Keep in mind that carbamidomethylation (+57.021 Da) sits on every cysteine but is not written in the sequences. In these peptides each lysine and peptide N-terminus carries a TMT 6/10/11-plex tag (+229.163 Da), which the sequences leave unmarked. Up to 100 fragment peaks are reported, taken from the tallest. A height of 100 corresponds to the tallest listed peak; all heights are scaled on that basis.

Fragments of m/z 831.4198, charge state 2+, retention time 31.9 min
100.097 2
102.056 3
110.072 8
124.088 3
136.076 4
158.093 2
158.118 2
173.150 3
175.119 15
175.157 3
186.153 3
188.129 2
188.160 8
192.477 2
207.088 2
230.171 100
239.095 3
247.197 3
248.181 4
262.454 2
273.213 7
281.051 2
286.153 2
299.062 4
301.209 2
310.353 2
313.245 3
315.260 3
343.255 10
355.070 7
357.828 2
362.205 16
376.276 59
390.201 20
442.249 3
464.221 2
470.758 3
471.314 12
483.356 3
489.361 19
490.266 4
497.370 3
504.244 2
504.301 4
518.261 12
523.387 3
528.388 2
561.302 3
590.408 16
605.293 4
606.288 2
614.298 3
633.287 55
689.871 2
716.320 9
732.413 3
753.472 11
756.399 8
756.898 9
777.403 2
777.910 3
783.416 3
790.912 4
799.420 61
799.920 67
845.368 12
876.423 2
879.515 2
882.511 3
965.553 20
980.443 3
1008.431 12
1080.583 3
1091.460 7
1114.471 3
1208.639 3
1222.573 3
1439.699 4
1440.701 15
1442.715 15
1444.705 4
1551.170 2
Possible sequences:
- CQDM(ox)EYTIK | 0.99
Matched intensity: 67% | Backbone bonds with an ion: 8 of 8 | Source protein: Angiomotin-like protein 1 (Amotl1, Q9D4H4) | Position in protein: 759-767 | Species: Mus musculus | Stretches of unproven order: none
Explained peaks: 102.056: immonium E, 136.076: immonium Y, 230.171: intact tag, 362.205: a1, 376.276: y1, 390.201: b1, 489.361: y2, 490.266: a2, 518.261: b2, 590.408: y3, 605.293: a3, 633.287: b3, 716.320: b4-CH4SO, 753.472: y4, 799.420: precursor-CH4SO++, 799.920: precursor-CH4SO++ isotope, 845.368: b5-CH4SO, 882.511: y5, 965.553: y6-CH4SO, 1008.431: b6-CH4SO, 1080.583: y7-CH4SO, 1208.639: y8-CH4SO

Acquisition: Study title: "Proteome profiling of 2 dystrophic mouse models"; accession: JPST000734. Biological source: Mus musculus. Sample details: strain: C57BL/6 background; material: tibialis anterior muscle; health: mixed: healthy and Duchenne muscular dystrophy models; multiplexed genotypes: wild type, mdx, mdx52 (3 mice each); fraction: IEF fraction 42. Enzyme used for proteolysis: trypsin. Spectra were recorded on Q Exactive using HCD fragmentation.